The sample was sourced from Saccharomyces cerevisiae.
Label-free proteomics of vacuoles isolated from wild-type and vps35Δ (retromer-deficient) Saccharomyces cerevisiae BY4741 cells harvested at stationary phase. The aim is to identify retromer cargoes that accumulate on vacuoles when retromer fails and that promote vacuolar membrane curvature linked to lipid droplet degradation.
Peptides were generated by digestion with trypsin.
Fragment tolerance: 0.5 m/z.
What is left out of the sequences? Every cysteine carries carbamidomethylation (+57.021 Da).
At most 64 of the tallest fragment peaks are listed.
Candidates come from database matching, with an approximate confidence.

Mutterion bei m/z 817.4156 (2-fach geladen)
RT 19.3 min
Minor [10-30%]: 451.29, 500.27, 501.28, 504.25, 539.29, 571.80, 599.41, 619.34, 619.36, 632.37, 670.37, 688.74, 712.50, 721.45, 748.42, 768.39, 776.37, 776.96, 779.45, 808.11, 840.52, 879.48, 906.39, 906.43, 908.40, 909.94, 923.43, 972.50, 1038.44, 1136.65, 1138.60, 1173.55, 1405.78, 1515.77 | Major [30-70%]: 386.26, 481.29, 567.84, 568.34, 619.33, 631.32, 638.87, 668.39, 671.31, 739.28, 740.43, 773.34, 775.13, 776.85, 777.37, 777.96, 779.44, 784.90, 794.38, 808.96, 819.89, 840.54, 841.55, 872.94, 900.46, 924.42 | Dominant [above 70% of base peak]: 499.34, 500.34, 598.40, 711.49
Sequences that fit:
1. QLEEFM[+15.9949]EIVIRPN (confident, 99%)
Modifications: oxidation on M6 | Calculated monoisotopic mass: 1632.8181 Da | Mass error: -0.9 ppm | Intensity explained: 34% | Protein: UPF0674 endoplasmic reticulum membrane protein YNR021W (YNR021W, P53723) | Residues: 157-169 | Taxon: Saccharomyces cerevisiae | Precursor neutral mass: 1632.817 Da | Peptide ends: one end was not made by the enzyme | Order taken from the database: Q1-E4, F5-M6, R11-N13
Ions assigned: 386.26 y3+; 481.29 y4-H2O+; 499.34 y4+; 500.27 b4+; 567.84 y9++; 598.40 y5+; 599.41 y5+ isotope; 619.33 a5+; 711.49 y6+; 712.50 y6+ isotope; 777.37 b6-NH3+; 794.38 b6+; 840.54 y7+; 841.55 y7+ isotope; 906.39 b7-NH3+; 923.43 b7+